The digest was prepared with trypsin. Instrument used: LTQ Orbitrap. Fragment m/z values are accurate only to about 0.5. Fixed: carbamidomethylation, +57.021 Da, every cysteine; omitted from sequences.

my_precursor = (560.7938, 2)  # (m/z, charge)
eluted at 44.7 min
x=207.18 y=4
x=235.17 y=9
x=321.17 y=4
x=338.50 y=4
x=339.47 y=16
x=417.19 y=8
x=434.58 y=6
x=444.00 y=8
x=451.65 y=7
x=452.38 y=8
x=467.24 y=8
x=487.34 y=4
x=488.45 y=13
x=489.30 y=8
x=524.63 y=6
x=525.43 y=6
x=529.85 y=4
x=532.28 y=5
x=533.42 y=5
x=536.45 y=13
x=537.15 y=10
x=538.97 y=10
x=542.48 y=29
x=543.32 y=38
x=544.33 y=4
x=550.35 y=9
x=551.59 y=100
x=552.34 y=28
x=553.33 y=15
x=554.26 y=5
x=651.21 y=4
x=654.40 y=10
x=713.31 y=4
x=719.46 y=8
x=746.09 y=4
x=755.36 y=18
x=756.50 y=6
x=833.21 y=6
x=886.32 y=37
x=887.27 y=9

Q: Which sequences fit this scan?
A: YAMTTTLSAR[Label:13C(6)]
P(correct): 99%

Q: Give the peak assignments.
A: y4 (452.38); y5 (553.33); y6 (654.40); y7 (755.36); y8 (886.32); y8^2 (444.00); b2 (235.17); b4 (467.24); y3-H2O (321.17); b5-H2O (550.35); b6-H2O (651.21); a2 (207.18); precursor-H2O^2 (551.59); y5 13C (554.26); y7 13C (756.50); y8 13C (887.27)

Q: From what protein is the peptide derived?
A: MYG1 exonuclease (Myg1, Q9JK81), residues 188 to 197.